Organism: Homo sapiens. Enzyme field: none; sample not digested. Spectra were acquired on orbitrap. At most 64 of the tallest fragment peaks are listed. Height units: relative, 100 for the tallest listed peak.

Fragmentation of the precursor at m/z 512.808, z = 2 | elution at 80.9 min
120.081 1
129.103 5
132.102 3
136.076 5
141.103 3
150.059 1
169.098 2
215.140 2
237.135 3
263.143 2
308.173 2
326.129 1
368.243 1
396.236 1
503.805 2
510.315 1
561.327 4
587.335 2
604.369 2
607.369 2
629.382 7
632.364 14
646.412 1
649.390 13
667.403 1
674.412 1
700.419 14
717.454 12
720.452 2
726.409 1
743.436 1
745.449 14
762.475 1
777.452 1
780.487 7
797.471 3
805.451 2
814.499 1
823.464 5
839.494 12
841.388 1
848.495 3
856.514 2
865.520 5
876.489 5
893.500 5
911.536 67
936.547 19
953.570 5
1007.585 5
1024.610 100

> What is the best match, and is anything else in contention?
APRAPRLML
Probability correct: 99%

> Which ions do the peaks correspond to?
132.10,y1
263.14,y2
629.38,y5
700.42,y6
856.51,y7
953.57,y8
169.10,b2
396.24,b4
649.39,b6
762.48,b7
839.49,y7-NH3
936.55,y8-NH3
308.17,b3-NH3
632.36,b6-NH3
745.45,b7-NH3
876.49,b8-NH3
141.10,a2
368.24,a4
503.81,precursor-H2O++
1024.61,precursor

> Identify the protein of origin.
Integrin alpha-3 (ITGA3, P26006), residues 8 to 16.

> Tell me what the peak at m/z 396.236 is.
m/z 396.236: b4, the first 4 residues (APRA), charge 1+.

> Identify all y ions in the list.
y1, y2, y5, y6, y7 and y8.

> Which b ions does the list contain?
b2, b4, b6 and b7.